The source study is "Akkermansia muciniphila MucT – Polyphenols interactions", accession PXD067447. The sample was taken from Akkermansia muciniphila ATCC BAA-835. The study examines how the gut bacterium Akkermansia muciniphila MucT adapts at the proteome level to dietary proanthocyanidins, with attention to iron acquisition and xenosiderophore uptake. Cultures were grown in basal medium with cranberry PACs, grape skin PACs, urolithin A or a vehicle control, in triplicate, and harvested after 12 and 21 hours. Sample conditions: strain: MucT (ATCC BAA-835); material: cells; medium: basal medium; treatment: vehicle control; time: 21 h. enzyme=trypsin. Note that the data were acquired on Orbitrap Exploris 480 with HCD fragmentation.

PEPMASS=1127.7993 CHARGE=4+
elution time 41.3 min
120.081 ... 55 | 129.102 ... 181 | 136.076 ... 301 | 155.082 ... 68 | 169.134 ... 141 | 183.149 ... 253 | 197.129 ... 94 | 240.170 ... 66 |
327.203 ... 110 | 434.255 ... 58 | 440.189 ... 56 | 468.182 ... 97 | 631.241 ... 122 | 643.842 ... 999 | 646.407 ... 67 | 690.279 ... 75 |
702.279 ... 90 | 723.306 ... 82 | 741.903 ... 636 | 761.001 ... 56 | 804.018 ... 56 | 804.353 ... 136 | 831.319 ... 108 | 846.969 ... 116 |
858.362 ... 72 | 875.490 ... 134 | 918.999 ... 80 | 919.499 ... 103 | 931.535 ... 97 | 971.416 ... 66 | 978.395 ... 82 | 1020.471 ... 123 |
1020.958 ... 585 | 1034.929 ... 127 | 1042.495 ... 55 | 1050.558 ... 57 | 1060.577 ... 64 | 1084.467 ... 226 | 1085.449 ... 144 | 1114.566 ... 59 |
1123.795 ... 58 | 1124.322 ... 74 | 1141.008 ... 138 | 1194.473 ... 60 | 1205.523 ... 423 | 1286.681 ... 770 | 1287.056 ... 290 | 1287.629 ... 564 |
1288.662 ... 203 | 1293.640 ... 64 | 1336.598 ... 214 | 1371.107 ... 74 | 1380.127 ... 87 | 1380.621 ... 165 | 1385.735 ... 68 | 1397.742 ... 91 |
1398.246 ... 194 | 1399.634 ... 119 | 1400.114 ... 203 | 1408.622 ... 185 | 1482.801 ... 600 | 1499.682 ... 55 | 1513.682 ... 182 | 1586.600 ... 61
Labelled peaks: 120.081 Imm-F, 129.102 y1-H2O, 136.076 Imm-Y, 155.082 internal GP, 169.134 internal PV-CO, 197.129 internal PV, 434.255 y3, 440.189 a4, 468.182 b4, 631.241 b5, 643.842 y11(2+), 646.407 y5, 690.279 b17(3+), 702.279 b6, 723.306 b18(3+), 741.903 y13(2+), 761.001 b19(3+), 804.018 b20(3+), 804.353 b20(3+) M+1, 831.319 b7, 846.969 y15(2+), 858.362 b21(3+), 875.490 y16(2+), 918.999 y17(2+), 919.499 y17(2+) M+1, 931.535 y8, 978.395 b8, 1034.929 b17(2+), 1060.577 y9, 1084.467 b18(2+), 1114.566 y20(2+), 1141.008 b19(2+), 1194.473 b10, 1205.523 b20(2+), 1286.681 y11, 1287.056 b21(2+), 1336.598 b22(2+), 1371.107 b23-H2O(2+), 1380.127 b23(2+), 1380.621 b23(2+) M+1, 1385.735 y12, 1397.742 y25(2+), 1398.246 y25(2+) M+1, 1399.634 b24-H2O(2+), 1400.114 b24-NH3(2+), 1408.622 b24(2+), 1482.801 y13, 1513.682 b26(2+), 1586.600 b13
ID: SENHYAEFSEC(+71.04)SMKPQEVLEYVSGPIPVPEEGEVLVRMK
Estimated probability: 70%
Runners-up: -